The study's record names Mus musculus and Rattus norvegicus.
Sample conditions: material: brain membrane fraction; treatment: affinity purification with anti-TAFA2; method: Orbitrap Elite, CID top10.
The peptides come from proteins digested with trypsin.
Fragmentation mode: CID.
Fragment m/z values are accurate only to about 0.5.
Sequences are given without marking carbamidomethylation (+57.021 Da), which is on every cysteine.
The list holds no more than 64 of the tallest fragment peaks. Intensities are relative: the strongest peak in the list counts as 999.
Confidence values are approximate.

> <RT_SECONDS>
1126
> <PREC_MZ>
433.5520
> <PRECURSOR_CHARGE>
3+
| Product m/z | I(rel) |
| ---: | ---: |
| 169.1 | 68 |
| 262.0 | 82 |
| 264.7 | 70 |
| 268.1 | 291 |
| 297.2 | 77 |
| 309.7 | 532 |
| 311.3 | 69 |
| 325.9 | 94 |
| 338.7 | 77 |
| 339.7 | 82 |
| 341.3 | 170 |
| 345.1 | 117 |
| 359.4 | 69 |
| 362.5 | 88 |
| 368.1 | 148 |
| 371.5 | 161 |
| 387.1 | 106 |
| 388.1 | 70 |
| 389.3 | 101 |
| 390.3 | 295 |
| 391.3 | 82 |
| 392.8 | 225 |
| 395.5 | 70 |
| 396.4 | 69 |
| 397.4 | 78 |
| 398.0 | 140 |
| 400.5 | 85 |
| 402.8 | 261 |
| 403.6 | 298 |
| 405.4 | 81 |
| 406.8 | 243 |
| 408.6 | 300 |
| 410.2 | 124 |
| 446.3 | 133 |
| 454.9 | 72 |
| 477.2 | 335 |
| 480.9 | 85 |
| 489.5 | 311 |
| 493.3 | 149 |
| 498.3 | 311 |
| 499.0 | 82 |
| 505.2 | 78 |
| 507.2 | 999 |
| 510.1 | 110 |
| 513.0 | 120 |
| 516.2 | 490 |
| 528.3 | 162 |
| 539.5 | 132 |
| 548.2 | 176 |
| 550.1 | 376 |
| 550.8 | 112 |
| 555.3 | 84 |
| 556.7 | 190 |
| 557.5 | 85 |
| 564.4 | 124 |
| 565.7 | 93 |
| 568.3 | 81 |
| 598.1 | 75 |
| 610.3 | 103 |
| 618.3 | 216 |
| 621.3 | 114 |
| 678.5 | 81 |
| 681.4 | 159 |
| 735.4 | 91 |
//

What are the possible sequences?
1. APVPGAQNSSQSR [99%]

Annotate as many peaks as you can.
{"y(2)": 262.0, "y(3)": 390.3, "y(4)": 477.2, "y(5)": 564.4, "y(6)": 678.5, "y(6)++": 339.7, "y(7)++": 403.6, "y(10)++": 516.2, "y(11)++": 565.7, "b(2)": 169.1, "b(3)": 268.1, "b(6)": 493.3, "b(7)": 621.3, "b(7)++": 311.3, "b(8)": 735.4, "b(8)++": 368.1, "b(8)-H2O++": 359.4, "y(3) isotope": 391.3}

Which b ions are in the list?
b2, b3, b6, b7 and b8.